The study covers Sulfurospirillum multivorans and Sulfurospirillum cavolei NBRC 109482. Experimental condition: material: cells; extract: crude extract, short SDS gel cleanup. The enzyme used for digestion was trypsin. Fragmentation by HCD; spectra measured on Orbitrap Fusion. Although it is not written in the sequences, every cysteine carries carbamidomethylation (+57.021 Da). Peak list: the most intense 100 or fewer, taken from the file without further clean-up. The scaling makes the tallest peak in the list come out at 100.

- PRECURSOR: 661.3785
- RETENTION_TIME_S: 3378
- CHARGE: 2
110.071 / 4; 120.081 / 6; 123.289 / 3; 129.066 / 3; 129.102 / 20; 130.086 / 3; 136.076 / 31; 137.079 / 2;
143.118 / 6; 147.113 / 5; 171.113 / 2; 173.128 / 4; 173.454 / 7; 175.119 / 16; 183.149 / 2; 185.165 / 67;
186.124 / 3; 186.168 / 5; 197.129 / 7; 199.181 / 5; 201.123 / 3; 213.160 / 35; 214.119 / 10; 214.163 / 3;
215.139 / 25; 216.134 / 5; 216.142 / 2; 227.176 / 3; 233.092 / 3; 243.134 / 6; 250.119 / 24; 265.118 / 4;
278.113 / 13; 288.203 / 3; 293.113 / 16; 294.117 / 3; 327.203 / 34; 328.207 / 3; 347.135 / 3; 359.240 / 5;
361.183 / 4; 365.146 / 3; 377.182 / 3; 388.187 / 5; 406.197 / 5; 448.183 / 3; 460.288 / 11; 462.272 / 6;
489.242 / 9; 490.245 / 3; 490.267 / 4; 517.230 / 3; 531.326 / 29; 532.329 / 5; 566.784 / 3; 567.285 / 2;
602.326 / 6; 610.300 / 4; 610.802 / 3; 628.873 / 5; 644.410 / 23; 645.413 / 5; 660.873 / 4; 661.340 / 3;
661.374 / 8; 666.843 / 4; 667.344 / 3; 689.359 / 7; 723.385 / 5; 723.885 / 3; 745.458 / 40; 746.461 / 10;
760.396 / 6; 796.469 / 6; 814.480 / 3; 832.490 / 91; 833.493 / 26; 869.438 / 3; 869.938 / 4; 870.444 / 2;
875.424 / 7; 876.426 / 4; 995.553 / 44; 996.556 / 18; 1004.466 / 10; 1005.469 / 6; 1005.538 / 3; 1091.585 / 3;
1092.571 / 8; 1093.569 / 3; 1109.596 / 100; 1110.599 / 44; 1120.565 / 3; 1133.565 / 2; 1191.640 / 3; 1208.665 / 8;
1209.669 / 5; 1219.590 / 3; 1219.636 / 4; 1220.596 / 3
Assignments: 136.08 imm. Y, 137.08 imm. Y iso1, 175.12 y1+, 185.17 a2+, 186.12 internal-VN-CO, 186.17 a2+ iso1, 197.13 internal-TI-H2O, 213.16 b2+, 214.12 internal-VN, 214.16 b2+ iso1, 215.14 internal-TI, 216.14 internal-TI iso1, 250.12 internal-NY-CO, 278.11 internal-NY, 288.20 y2+, 327.20 b3+, 328.21 b3+ iso1, 347.14 internal-NYS-H2O, 359.24 y3+, 365.15 internal-NYS, 377.18 internal-VNY, 460.29 y4+, 462.27 a4+, 490.27 b4+, 531.33 y5+, 532.33 y5+ iso1, 644.41 y6+, 645.41 y6+ iso1, 661.37 precursor++, 745.46 y7+, 746.46 y7+ iso1, 814.48 y8-H2O+, 832.49 y8+, 833.49 y8+ iso1, 995.55 y9+, 996.56 y9+ iso1, 1091.59 y10-H2O+, 1092.57 y10-NH3+, 1093.57 y10-NH3+ iso1, 1109.60 y10+, 1110.60 y10+ iso1, 1191.64 y11-NH3+, 1208.67 y11+, 1209.67 y11+ iso1
Peptide call: IVNYSTIATALR [0.99]
Mods: none
Elemental formula: C59H100N16O18
Theoretical neutral mass: 1320.7402 Da
Precursor error: +1.7 ppm
Cleavages seen: 11 of 11
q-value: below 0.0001
Source protein: 3-oxoacyl-[acyl-carrier-protein] reductase FabG (fabG2, A0AA86ANZ7)
Location: 124-135
Protein's organism: Sulfurospirillum multivorans
Observed mass: 1320.742 Da